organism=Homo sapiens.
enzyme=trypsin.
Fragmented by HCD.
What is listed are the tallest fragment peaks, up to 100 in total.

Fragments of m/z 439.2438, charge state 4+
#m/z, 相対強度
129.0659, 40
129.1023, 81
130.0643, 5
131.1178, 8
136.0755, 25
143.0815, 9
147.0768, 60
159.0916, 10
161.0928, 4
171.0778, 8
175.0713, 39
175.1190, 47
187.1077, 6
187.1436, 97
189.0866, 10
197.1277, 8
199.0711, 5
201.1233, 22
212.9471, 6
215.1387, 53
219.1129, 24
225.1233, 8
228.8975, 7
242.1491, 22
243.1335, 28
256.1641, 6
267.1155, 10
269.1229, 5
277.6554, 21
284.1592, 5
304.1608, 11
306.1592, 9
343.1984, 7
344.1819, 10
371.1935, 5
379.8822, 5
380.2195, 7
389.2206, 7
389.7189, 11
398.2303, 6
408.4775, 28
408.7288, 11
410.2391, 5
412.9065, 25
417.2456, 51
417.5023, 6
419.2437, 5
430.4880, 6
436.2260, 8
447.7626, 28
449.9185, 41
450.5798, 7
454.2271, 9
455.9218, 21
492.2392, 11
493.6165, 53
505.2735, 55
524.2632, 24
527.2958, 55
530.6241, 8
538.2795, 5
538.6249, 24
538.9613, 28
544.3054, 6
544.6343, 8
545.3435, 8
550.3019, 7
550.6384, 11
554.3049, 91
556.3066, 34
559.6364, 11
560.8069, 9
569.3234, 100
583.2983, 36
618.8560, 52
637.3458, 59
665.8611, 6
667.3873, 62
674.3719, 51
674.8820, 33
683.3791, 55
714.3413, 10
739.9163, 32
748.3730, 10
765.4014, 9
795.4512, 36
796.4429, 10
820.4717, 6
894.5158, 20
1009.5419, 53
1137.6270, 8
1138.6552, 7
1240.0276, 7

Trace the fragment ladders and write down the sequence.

Charge 4+ and m/z 439.2438 put the neutral mass of the precursor at 1752.946 Da.

y ladder from the C-terminus, baseline water + proton = 19.018:
y1 175.1190: +156.1012 = R
y2 304.1608: +129.0418 = E
y3 417.2456: +113.0848 = L/I
y4 554.3049: +137.0593 = H
y5 667.3873: +113.0824 = L/I
y6 795.4512: +128.0639 = Q
y7 894.5158: +99.0646 = V
y8 1009.5419: +115.0261 = D
y9 1137.6270: +128.0851 = K
From the final y ion to the full peptide (MH+): 616.33 = an open gap

Putting the steps together: [616.33]KDVQLHLER. This is not a full sequence. Leu and Ile weigh the same, so both are written L.

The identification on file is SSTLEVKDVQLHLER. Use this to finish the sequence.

SSTLEV weighs 616.307, for the gap of 616.33.
Peptide mass: 1752.937 Da (calculated).

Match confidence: 99%
Labelled peaks: 147.0768 (a2+), 161.0928 (internal-ST-CO), 171.0778 (internal-ST-H2O), 175.0713 (b2+), 175.1190 (y1+), 187.1436 (internal-TL-CO), 189.0866 (internal-ST), 197.1277 (internal-TL-H2O), 215.1387 (internal-TL), 225.1233 (internal-LE-H2O), 242.1491 (internal-QL), 243.1335 (internal-LE), 277.6554 (y4++), 304.1608 (y2+), 343.1984 (internal-VKD), 344.1819 (internal-TLE), 371.1935 (b4-H2O+), 379.8822 (y9+++), 380.2195 (y9+++ M+1), 389.2206 (y6-H2O++), 389.7189 (y6-NH3++), 398.2303 (y6++), 412.9065 (y10+++), 417.2456 (y3+), 447.7626 (y7++), 455.9218 (y11+++), 493.6165 (y12+++), 505.2735 (y8++), 527.2958 (y13+++), 554.3049 (y4+), 556.3066 (y14+++), 560.8069 (y9-NH3++), 569.3234 (y9++), 618.8560 (y10++), 667.3873 (y5+), 674.3719 (y11-H2O++), 683.3791 (y11++), 739.9163 (y12++), 795.4512 (y6+), 894.5158 (y7+), 1009.5419 (y8+), 1137.6270 (y9+)